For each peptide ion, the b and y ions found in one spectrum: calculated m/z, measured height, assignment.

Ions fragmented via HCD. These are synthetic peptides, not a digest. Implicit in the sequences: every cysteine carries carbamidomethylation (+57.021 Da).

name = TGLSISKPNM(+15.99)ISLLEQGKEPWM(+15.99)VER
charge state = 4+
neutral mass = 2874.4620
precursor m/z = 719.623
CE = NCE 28
• 159.076 — 39 = b2
• 175.119 — 14 = y1
• 272.160 — 32 = b3
• 304.162 — 4 = y2
• 359.193 — 19 = b4
• 403.230 — 6 = y3
• 417.202 — 8 = y6++
• 472.277 — 3 = b5
• 523.271 — 8 = b10++
• 545.771 — 6 = y8++
• 550.265 — 5 = y4
• 574.282 — 14 = y9++
• 623.329 — 5 = b12++
• 638.311 — 14 = y10++
• 702.832 — 20 = y11++
• 730.362 — 19 = y18+++
• 736.345 — 4 = y5
• 759.375 — 29 = y12++
• 773.061 — 12 = y19+++
• 802.071 — 42 = y20+++
• 815.917 — 19 = y13++
• 833.397 — 47 = y6
• 839.766 — 37 = y21+++
• 859.433 — 35 = y14++
• 868.777 — 100 = y22+++
• 901.124 — 3 = b24+++
• 906.472 — 17 = y23+++
• 915.975 — 10 = y15++
• 925.479 — 12 = y24+++
• 962.440 — 20 = y7
• 989.492 — 3 = y16++
• 1045.535 — 4 = b10
• 1046.514 — 5 = y17++
• 1090.535 — 4 = y8
• 1095.040 — 36 = y18++
• 1147.556 — 12 = y9
• 1159.088 — 3 = y19++
• 1202.604 — 5 = y20++
• 1275.615 — 5 = y10
• 1387.714 — 2 = y24++
• 1404.658 — 3 = y11

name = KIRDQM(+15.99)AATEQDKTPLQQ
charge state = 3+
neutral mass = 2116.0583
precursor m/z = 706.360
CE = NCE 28
• 147.076 — 100 = y1
• 242.186 — 1 = b2
• 275.135 — 33 = y2
• 388.219 — 3 = y3
• 394.708 — 7 = b6++
• 398.287 — 4 = b3
• 430.226 — 28 = b7++
• 465.745 — 62 = b8++
• 479.254 — 2 = y8++
• 485.272 — 44 = y4
• 513.314 — 20 = b4
• 516.269 — 30 = b9++
• 580.790 — 37 = b10++
• 586.320 — 9 = y5
• 594.299 — 3 = y10++
• 641.373 — 3 = b5
• 644.819 — 24 = b11++
• 665.336 — 1 = y12++
• 702.333 — 21 = b12++
• 714.414 — 10 = y6
• 766.380 — 18 = b13++
• 788.408 — 5 = b6
• 802.883 — 4 = y14++
• 816.904 — 44 = b14++
• 829.441 — 20 = y7
• 859.445 — 6 = b7
• 865.431 — 6 = b15++
• 921.973 — 67 = b16++
• 930.483 — 20 = b8
• 957.500 — 16 = y8
• 986.002 — 64 = b17++
• 994.989 — 3 = y17++
• 1031.530 — 4 = b9
• 1086.543 — 11 = y9
• 1160.573 — 5 = b10
• 1187.590 — 12 = y10
• 1258.627 — 2 = y11
• 1288.631 — 1 = b11
• 1403.658 — 2 = b12

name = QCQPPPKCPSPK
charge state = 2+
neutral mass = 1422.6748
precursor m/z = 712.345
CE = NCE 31
• 147.113 — 7 = y1
• 244.166 — 18 = y2
• 289.096 — 38 = b2
• 417.155 — 23 = b3
• 428.250 — 6 = y4
• 455.744 — 7 = y8++
• 504.271 — 30 = y9++
• 588.281 — 7 = y5
• 813.429 — 13 = y7
• 910.482 — 32 = y8
• 1007.534 — 100 = y9

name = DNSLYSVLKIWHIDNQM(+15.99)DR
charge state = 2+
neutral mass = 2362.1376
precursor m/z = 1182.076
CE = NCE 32
• 175.119 — 76 = y1
• 230.077 — 44 = b2
• 317.109 — 90 = b3
• 430.193 — 45 = b4
• 593.257 — 53 = b5
• 679.283 — 53 = y5
• 907.394 — 54 = y7
• 1044.453 — 85 = y8
• 1133.620 — 100 = b10
• 1230.532 — 90 = y9
• 1343.616 — 61 = y10
• 1471.711 — 66 = y11
• 1584.795 — 59 = y12

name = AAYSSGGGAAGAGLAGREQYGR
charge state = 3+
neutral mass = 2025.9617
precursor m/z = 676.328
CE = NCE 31
• 143.081 — 12 = b2
• 175.119 — 5 = y1
• 232.140 — 1 = y2
• 306.145 — 13 = b3
• 393.177 — 5 = b4
• 395.204 — 1 = y3
• 433.217 — 1 = y7++
• 468.736 — 1 = y8++
• 480.209 — 1 = b5
• 537.230 — 1 = b6
• 553.789 — 4 = y10++
• 589.307 — 3 = y11++
• 617.818 — 15 = y12++
• 651.273 — 1 = b8
• 653.337 — 19 = y13++
• 688.855 — 8 = y14++
• 717.366 — 17 = y15++
• 745.877 — 31 = y16++
• 774.387 — 84 = y17++
• 817.903 — 94 = y18++
• 861.419 — 100 = y19++
• 865.427 — 1 = y7
• 942.951 — 20 = y20++
• 978.470 — 1 = y21++

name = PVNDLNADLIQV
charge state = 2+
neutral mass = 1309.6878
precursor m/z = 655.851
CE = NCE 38
• 118.086 — 18 = y1
• 197.128 — 23 = b2
• 246.145 — 28 = y2
• 311.171 — 33 = b3
• 426.198 — 89 = b4
• 539.282 — 39 = b5
• 653.325 — 35 = b6
• 724.362 — 20 = b7
• 839.389 — 100 = b8
• 952.473 — 12 = b9

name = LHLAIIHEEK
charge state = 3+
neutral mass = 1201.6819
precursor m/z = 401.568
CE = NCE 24
• 147.113 — 33 = y1
• 251.150 — 100 = b2
• 271.632 — 18 = y4++
• 276.155 — 10 = y2
• 384.716 — 17 = y6++
• 399.753 — 13 = b7++
• 405.198 — 11 = y3
• 420.235 — 25 = y7++
• 435.271 — 30 = b4
• 476.777 — 84 = y8++
• 542.257 — 55 = y4
• 545.306 — 55 = y9++
• 548.355 — 23 = b5
• 655.341 — 27 = y5
• 661.440 — 10 = b6
• 768.425 — 26 = y6
• 839.462 — 20 = y7

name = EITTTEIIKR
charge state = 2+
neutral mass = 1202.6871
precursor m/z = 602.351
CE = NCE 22
• 175.119 — 24 = y1
• 243.134 — 27 = b2
• 303.214 — 9 = y2
• 344.182 — 11 = b3
• 380.240 — 3 = y6++
• 416.298 — 10 = y3
• 430.764 — 13 = y7++
• 481.287 — 90 = y8++
• 529.382 — 14 = y4
• 537.830 — 18 = y9++
• 658.425 — 24 = y5
• 759.472 — 34 = y6
• 788.404 — 5 = b7
• 860.520 — 42 = y7
• 901.488 — 22 = b8
• 961.568 — 100 = y8

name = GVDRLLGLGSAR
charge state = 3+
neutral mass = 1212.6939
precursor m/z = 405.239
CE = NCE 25
• 157.097 — 5 = b2
• 167.098 — 1 = y3++
• 175.119 — 4 = y1
• 195.608 — 2 = y4++
• 214.616 — 1 = b4++
• 246.156 — 4 = y2
• 252.150 — 5 = y5++
• 271.158 — 2 = b5++
• 280.661 — 1 = y6++
• 327.700 — 2 = b6++
• 333.188 — 9 = y3
• 356.211 — 2 = b7++
• 390.210 — 100 = y4
• 412.753 — 1 = b8++
• 428.225 — 8 = b4
• 471.796 — 9 = y9++
• 503.294 — 10 = y5
• 520.298 — 3 = b11++
• 529.309 — 94 = y10++
• 541.309 — 18 = b5
• 560.315 — 55 = y6
• 654.393 — 16 = b6
• 673.399 — 3 = y7
• 711.415 — 51 = b7
• 824.499 — 4 = b8

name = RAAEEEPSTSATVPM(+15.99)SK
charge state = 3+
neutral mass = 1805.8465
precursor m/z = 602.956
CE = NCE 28
• 147.113 — 1 = y1
• 234.145 — 2 = y2
• 239.620 — 1 = y4++
• 279.138 — 1 = b5++
• 299.183 — 2 = b3
• 339.678 — 1 = y6++
• 343.659 — 5 = b6++
• 375.197 — 1 = y7++
• 381.180 — 1 = y3
• 392.185 — 4 = b7++
• 418.713 — 1 = y8++
• 428.225 — 6 = b4
• 435.701 — 6 = b8++
• 469.237 — 2 = y9++
• 478.233 — 82 = y4
• 486.225 — 1 = b9++
• 529.741 — 2 = b10++
• 557.268 — 18 = b5
• 561.279 — 11 = y11++
• 565.260 — 1 = b11++
• 577.301 — 15 = y5
• 615.784 — 4 = b12++
• 678.349 — 39 = y6
• 686.310 — 100 = b6
• 749.386 — 19 = y7
• 836.418 — 20 = y8
• 870.395 — 17 = b8
• 937.466 — 7 = y9
• 971.443 — 11 = b9
• 1024.498 — 4 = y10
• 1058.475 — 3 = b10
• 1121.551 — 2 = y11
• 1129.512 — 2 = b11
• 1230.560 — 1 = b12